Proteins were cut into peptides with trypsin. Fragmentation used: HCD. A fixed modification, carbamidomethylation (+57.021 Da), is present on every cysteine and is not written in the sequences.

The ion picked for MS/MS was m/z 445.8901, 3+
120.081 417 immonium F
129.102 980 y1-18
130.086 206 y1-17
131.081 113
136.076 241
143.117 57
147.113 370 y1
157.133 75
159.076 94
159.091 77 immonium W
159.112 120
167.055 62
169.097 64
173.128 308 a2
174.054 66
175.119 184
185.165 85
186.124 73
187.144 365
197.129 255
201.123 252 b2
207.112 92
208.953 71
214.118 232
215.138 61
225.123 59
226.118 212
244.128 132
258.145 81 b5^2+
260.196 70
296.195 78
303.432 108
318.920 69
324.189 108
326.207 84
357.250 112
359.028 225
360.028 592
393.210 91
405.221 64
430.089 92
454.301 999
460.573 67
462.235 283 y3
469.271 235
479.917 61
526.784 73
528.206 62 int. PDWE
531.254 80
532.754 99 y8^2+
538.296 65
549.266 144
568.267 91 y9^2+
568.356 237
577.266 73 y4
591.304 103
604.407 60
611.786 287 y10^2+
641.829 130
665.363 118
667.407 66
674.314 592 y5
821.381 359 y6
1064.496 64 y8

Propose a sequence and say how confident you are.
LSADKFPDWEK
Match probability: 99%

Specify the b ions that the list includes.
b2 and b5.

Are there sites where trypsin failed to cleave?
1 skipped, after K5.

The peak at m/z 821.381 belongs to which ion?
The signal at m/z 821.381 is annotated y6: the last 6 residues (FPDWEK), charge 1+.